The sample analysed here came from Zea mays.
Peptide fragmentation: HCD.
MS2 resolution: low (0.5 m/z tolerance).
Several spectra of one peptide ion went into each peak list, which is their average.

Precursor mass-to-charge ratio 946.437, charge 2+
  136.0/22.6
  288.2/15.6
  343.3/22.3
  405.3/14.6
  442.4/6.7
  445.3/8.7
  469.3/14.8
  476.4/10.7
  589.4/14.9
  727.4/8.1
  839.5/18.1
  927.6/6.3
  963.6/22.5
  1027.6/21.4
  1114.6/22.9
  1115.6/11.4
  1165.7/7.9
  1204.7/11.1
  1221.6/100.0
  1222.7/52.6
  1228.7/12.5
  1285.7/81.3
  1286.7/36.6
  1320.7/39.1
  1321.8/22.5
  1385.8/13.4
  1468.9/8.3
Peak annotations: y3 = 469.3, y6 = 839.5, y8 = 1027.6, y9 = 1114.6, y10 = 1228.7, y11 = 1285.7, b4-H2O = 343.3, b6-H2O = 589.4, y9 13C = 1115.6, y11 13C = 1286.7
Candidate peptides:
#1 MAGTFVGNSTSIQEM[Oxidation]FR [90%]
PTMs: oxidation on M15
Chemical formula: C80H126N22O27S2
Calculated mass: 1890.8604 Da
Explained intensity: 41%